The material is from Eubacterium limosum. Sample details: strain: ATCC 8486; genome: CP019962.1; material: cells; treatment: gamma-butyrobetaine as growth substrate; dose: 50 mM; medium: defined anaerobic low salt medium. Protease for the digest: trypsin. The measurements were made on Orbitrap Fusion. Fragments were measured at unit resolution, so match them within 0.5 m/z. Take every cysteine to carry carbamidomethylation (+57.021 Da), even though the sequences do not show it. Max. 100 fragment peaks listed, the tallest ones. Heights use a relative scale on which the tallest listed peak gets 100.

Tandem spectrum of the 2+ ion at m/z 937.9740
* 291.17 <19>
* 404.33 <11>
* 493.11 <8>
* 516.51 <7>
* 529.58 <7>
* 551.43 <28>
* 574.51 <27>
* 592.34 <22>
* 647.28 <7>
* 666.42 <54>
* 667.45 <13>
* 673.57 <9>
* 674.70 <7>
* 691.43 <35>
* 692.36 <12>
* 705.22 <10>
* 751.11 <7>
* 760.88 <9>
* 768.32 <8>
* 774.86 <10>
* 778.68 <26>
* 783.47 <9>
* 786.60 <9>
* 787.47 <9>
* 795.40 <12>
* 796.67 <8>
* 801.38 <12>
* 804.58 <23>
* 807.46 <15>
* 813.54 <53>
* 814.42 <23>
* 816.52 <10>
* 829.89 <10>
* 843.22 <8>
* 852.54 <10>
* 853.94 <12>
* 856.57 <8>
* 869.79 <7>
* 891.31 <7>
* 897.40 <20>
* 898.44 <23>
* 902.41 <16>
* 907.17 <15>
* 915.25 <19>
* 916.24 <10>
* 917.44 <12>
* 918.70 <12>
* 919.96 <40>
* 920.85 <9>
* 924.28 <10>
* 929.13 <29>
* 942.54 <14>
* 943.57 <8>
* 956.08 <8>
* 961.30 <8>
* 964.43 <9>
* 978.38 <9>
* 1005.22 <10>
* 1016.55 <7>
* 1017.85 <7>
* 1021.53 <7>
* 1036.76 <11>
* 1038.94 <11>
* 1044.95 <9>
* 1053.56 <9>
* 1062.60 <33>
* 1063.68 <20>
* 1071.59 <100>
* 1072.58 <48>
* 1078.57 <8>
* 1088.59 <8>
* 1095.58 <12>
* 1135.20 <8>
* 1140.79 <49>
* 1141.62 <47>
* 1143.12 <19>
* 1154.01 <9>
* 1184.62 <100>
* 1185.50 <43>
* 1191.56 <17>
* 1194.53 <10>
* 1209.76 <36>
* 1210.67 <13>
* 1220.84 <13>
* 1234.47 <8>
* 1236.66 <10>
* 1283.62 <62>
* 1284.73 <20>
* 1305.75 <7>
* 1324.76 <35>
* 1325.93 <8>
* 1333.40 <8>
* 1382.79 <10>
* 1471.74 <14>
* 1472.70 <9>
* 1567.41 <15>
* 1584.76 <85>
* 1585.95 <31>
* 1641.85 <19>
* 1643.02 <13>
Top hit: YVTEVVLEEFDFIGSK
Posterior probability: 99%
Competing matches: none found
Theoretical neutral mass: 1873.9349 Da
Precursor mass error: -0.8 ppm
Cleavages seen: 12 of 15
From protein: Single-stranded DNA-binding protein (ssb, A0AAC9W251)
Protein's organism: Eubacterium limosum
Measured neutral mass: 1873.933 Da
Residues whose order the peaks leave open: V2-E4, S15-K16
Peaks accounted for:
m/z 1071.59: y9
m/z 1184.62: y10
m/z 1584.76: b13
m/z 1283.62: y11
m/z 666.42: y6
m/z 813.54: y7
m/z 1072.58: y9 M+1
m/z 1185.50: y10 M+1
m/z 1209.76: b10
m/z 1324.76: b11
m/z 691.43: b6
m/z 1062.60: b9
m/z 1585.95: b13 M+1
m/z 929.13: parent-H2O 2+
m/z 551.43: y5
m/z 804.58: b7
m/z 814.42: y7 M+1
m/z 592.34: b5
m/z 1063.68: b9 M+1
m/z 1284.73: y11 M+1
m/z 1641.85: b14
m/z 291.17: y3
m/z 1471.74: b12
m/z 942.54: y8
m/z 1210.67: b10 M+1
m/z 667.45: y6 M+1
m/z 1643.02: b14 M+1
m/z 692.36: b6 M+1
m/z 404.33: y4
m/z 1382.79: y12
m/z 786.60: b7-H2O
m/z 1472.70: b12 M+1
m/z 1053.56: y9-H2O
m/z 943.57: y8 M+1
m/z 856.57: y15 2+
m/z 1325.93: b11 M+1